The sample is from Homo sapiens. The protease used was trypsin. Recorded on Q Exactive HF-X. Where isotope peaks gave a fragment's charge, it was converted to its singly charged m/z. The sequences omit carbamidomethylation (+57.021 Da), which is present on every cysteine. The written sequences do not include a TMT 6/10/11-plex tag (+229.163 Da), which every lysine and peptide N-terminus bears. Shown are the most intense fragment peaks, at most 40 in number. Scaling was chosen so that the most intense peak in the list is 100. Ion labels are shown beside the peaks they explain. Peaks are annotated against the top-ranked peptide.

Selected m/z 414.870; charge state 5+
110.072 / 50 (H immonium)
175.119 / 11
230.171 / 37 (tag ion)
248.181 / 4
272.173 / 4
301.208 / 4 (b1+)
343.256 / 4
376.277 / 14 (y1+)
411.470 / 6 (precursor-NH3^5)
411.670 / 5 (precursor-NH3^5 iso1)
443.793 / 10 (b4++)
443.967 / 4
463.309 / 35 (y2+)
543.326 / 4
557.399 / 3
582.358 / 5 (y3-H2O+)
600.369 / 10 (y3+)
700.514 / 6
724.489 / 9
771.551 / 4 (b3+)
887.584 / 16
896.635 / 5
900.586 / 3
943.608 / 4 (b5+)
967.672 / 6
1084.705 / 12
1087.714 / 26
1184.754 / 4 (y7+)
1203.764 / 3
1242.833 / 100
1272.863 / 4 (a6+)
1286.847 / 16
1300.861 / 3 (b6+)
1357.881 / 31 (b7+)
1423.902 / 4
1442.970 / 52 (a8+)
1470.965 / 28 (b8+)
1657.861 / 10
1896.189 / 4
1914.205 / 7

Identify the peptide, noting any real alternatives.
AIKN(deam)GKGLHSK
Certainty: firm, 99%

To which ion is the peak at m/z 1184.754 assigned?
The ion y7+ accounts for m/z 1184.754: the last 7 residues (GKGLHSK), charge 1+.

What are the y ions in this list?
y1, y2, y3 and y7.

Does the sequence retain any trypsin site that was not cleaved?
2 left uncut: after K3 and K6.